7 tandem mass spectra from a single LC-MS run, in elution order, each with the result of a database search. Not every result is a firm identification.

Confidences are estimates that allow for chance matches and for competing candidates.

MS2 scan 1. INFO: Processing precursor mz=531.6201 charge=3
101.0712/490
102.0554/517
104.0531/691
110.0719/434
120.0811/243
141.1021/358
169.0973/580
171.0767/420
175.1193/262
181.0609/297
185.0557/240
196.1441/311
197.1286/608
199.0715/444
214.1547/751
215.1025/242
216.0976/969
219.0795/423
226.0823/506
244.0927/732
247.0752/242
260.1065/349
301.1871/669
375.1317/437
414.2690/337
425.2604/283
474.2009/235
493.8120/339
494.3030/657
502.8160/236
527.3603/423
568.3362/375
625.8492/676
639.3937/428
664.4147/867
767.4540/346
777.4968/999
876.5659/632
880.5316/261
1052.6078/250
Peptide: NEVDMQVLHLLGPK
Reliability: very high, 99%
Share of listed intensity explained: 65%
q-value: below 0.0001
Precursor neutral mass: 1591.838 Da
Annotated peaks:
ion	m/z
y3	301.19
y4	414.27
y5	527.36
y6	664.41
y7	777.50
y8	876.57
y9++	502.82
y10++	568.34
y11++	625.85
b2	244.09
y9-NH3++	494.30
b2-H2O	226.08
a2	216.10
VD internal	215.10
DM-CO internal	219.08
DM internal	247.08
MQ internal	260.11
DMQ internal	375.13
VDMQ internal	474.20
Q immonium	101.07
E immonium	102.06
M immonium	104.05
H immonium	110.07

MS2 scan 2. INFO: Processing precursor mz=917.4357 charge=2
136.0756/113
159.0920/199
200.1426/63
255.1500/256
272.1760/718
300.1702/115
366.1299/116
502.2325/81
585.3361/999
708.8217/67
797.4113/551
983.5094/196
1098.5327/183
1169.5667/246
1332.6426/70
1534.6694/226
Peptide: WISDYADSVPDPEALR
Reliability: high, 90%
Share of listed intensity explained: 85%
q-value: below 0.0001
Precursor neutral mass: 1832.857 Da
Annotated peaks:
ion	m/z
y5	585.34
y7	797.41
y9	983.51
y10	1098.53
y11	1169.57
y12	1332.64
b2	300.17
b4	502.23
a2	272.18
SDY internal	366.13
Y immonium	136.08
W immonium	159.09

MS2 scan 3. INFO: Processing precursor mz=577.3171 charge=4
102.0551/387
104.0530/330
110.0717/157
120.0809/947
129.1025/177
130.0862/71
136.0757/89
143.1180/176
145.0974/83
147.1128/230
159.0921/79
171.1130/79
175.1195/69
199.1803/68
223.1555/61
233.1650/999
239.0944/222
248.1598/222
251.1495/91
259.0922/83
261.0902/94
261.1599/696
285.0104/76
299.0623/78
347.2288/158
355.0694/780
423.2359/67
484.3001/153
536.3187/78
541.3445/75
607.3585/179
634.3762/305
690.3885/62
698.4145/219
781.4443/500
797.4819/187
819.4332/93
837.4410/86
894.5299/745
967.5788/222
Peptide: TALHLATEMEELGLVTHLVTK
Reliability: very high, 99%
Share of listed intensity explained: 33%
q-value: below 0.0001
Precursor neutral mass: 2305.239 Da
Annotated peaks:
ion	m/z
y1	147.11
y2	248.16
y3	347.23
y6	698.41
y7	797.48
y9	967.58
y9++	484.30
b4	423.24
b5	536.32
b6	607.36
b8	837.44
y1-H2O	129.10
y1-NH3	130.09
b7-H2O	690.39
b8-H2O	819.43
a2	145.10
E immonium	102.06
M immonium	104.05
H immonium	110.07

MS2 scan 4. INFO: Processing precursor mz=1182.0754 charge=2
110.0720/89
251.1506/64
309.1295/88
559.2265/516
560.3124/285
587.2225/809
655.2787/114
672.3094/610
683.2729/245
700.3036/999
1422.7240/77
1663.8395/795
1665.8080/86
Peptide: YDGNHIPGSPLQFYVDAINSR
Reliability: low, 60%
Not ruled out: another sequence or form (low, 40%)
Precursor neutral mass: 2362.136 Da
Annotated peaks:
ion	m/z
y5	560.31
y12	1422.72
y15	1663.84
b5	587.22
b6	700.30
b6-NH3	683.27
a5	559.23
a6	672.31
HI internal	251.15
GNH internal	309.13
H immonium	110.07

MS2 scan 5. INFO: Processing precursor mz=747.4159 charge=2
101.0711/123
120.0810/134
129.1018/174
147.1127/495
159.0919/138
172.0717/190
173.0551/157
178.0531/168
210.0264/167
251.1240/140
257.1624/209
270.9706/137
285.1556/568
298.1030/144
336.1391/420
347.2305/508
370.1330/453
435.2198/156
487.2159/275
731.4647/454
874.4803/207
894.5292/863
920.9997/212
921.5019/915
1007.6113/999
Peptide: DGTNVLYSALISLK
Reliability: high, 90%
Share of listed intensity explained: 52%
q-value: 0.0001
Precursor neutral mass: 1492.817 Da
Annotated peaks:
ion	m/z
y1	147.11
y3	347.23
y7	731.46
y8	894.53
y9	1007.61
b2	173.06
b5	487.22
y1-H2O	129.10
b4-H2O	370.13

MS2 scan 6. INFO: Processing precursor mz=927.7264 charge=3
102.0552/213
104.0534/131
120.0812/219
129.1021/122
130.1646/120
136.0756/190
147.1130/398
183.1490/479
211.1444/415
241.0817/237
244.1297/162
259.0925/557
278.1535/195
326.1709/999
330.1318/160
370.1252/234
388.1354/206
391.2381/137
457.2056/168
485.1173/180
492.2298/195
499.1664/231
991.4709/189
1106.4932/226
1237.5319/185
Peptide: EEEEEEEALPLDMMDEDDLQLMK
Reliability: high, 90%
Share of listed intensity explained: 75%
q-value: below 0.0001
Precursor neutral mass: 2780.157 Da
Annotated peaks:
ion	m/z
y1	147.11
y2	278.15
y3	391.24
y8	991.47
b2	259.09
b3	388.14
y1-H2O	129.10
b2-H2O	241.08
b3-H2O	370.13
b4-H2O	499.17
a1	102.06
LP-CO internal	183.15
LP internal	211.14
PLD internal	326.17
EEA internal	330.13
M immonium	104.05

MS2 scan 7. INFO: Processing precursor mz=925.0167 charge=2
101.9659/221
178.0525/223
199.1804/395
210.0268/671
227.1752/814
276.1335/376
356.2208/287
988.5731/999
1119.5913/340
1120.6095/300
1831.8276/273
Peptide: ILEFQVMPQLLNYLK
Reliability: low, 60%
Not ruled out: another sequence or form (low, 40%)
Precursor neutral mass: 1848.019 Da
Annotated peaks:
ion	m/z
y8	988.57
b2	227.18
b3	356.22
a2	199.18
FQ internal	276.13

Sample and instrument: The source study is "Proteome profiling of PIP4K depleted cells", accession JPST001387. Material from Homo sapiens was analysed. Proteolysis was carried out with trypsin. The mass spectrometer used for acquisition was Q Exactive.